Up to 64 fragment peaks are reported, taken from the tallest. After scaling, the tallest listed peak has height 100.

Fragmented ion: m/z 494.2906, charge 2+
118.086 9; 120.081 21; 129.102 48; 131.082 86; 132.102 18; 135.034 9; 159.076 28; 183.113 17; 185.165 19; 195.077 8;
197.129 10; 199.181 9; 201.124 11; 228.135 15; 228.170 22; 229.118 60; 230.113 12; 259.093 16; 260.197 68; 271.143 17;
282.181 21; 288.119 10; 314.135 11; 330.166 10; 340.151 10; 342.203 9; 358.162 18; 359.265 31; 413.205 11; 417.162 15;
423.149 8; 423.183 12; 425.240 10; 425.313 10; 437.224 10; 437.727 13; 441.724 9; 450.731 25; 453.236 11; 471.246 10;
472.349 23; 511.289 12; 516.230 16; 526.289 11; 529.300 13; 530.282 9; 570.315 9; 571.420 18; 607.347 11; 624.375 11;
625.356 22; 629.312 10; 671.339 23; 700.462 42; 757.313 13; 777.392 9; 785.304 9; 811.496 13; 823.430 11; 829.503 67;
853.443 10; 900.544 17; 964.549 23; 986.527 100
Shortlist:
1. SAEEVIVKL [confident]
Formula: C44H78N10O15 | Theoretical neutral mass: 986.5648 Da | Error: +1.9 ppm | Share of listed intensity explained: 40% | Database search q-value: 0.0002 | Protein: Ubiquitin carboxyl-terminal hydrolase 19 (USP19, O94966) | Protein positions: 123-131 | Species: Homo sapiens | Precursor neutral mass: 986.567 Da
Explained peaks:
131.082	a2
260.197	y2
829.503	y7
700.462	y6
359.265	y3
159.076	b2
472.349	y4
358.162	internal EEV
132.102	y1
571.420	y5
900.544	y8
516.230	b5
417.162	b4
811.496	y7-H2O
629.312	b6
288.119	b3
471.246	internal EEVI
340.151	internal EEV-H2O
342.203	internal EVI

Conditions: Taxonomy: Homo sapiens. Sample details: material: primary tumor tissue (rectum); clinical group: rectum adenocarcinoma; extract: HLA class I peptides (W6/32 immunoprecipitation). The peptides were measured without protease digestion. The instrument used was Orbitrap Ascend.